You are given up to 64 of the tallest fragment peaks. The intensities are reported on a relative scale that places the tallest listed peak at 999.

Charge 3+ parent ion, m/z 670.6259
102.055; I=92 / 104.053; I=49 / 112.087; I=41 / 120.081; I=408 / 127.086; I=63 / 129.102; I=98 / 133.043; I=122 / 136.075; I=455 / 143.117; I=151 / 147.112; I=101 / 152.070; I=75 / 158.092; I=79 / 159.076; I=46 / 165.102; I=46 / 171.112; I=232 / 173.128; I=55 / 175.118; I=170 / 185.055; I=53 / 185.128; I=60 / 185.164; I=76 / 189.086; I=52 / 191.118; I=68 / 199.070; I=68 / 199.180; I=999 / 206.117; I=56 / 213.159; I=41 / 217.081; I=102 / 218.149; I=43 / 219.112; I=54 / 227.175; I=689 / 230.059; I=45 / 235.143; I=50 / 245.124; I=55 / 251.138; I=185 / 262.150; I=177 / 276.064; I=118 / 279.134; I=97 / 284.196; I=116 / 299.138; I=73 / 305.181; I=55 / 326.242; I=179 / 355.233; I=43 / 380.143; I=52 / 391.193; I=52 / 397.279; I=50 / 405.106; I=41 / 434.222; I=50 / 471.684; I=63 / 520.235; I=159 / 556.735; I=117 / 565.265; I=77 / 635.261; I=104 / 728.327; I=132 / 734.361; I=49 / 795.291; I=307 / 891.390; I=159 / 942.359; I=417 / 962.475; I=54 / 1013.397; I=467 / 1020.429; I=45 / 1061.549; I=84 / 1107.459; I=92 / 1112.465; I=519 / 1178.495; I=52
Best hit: VAIAMDC[Carbamidomethyl]AASEYYMESAK
Confidence: high, 99%
Chemical formula: C85H132N20O30S3 | Mass error: -1.1 ppm | Intensity explained: 25%
Peak identities: 136.075: imm. Y, 171.112: b2, 891.390: y7, 143.117: a2, 728.327: y6, 133.043: imm. C(cam), 284.196: b3, 147.112: y1, 129.102: y1-H2O, 102.055: imm. E, 1107.459: y9, 565.265: y5, 305.181: y3, 1178.495: y10, 380.143: int SEY, 434.222: y4, 104.053: imm. M, 1020.429: y8, 355.233: b4, 218.149: y2
Likely interfering peptide: LIVAFC[Carbamidomethyl]DEESR (2+, m/z 669.82): 175.118: y1, 227.175: b2, 262.150: y2, 326.242: b3, 391.193: y3, 397.279: b4, 520.235: y4, 635.261: y5, 795.291: y6, 942.359: y7, 1013.397: y8, 1112.465: y9

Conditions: The sample comes from Brugia malayi. Sample conditions: material: whole worms; time: adult male; treatment: PNGase F deglycosylation in 18O water; extract: total tryptic peptides (no enrichment). Digestion of the proteins employed trypsin. Measured on Q Exactive.